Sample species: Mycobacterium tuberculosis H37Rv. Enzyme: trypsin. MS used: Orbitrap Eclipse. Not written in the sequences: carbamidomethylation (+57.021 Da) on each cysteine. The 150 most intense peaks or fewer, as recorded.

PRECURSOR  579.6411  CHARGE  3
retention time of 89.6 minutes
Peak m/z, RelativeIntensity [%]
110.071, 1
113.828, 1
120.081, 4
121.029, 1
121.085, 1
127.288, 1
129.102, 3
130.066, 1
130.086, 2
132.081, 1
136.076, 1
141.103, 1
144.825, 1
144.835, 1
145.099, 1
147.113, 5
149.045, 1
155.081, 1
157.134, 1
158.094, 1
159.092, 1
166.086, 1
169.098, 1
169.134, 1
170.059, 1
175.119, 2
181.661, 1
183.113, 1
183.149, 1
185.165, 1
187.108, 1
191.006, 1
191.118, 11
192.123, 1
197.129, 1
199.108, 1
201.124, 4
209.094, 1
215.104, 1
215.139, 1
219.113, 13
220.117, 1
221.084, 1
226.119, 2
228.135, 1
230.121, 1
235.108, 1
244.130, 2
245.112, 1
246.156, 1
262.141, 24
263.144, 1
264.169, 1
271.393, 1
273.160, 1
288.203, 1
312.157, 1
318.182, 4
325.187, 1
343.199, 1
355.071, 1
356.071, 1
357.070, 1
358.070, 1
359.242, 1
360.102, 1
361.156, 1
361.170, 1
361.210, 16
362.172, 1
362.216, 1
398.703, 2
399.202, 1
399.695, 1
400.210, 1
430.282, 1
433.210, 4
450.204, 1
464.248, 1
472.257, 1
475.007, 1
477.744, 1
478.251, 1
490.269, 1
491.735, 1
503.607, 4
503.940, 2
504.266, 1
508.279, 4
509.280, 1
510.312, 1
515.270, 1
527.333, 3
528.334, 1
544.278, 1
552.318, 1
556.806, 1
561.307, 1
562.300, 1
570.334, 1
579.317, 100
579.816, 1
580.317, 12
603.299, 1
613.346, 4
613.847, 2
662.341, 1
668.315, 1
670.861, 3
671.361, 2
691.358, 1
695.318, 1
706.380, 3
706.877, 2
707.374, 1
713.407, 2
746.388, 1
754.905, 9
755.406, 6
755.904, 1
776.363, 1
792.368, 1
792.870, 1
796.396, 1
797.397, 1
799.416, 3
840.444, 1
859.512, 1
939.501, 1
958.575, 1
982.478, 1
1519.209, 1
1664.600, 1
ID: EVPADLRQDWPAALR
Assignment confidence: high
Molecular formula: C77H121N23O23
Theoretical neutral mass: 1735.9006 Da
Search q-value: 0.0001
Species: Mycobacterium tuberculosis
Matched peaks: 754.905 = y13++; 755.406 = y13++ isotope; 201.124 = a2+; 503.607 = y13+++; 613.346 = y10++; 706.380 = y12++; 527.333 = y5+; 670.861 = y11++; 175.119 = y1+; 613.847 = y10++ isotope; 503.940 = y13+++ isotope; 713.407 = y6+; 671.361 = y11++ isotope; 706.877 = y12++ isotope; 755.904 = y13++ 2nd isotope; 159.092 = Imm-W; 430.282 = y4+; 264.169 = y5++; 359.242 = y3+; 528.334 = y5+ isotope; 746.388 = y13-NH3++; 662.341 = y11-NH3++; 556.806 = y9++; 707.374 = y12++ 2nd isotope; 510.312 = y5-NH3+; 288.203 = y2+; 158.094 = y1-NH3+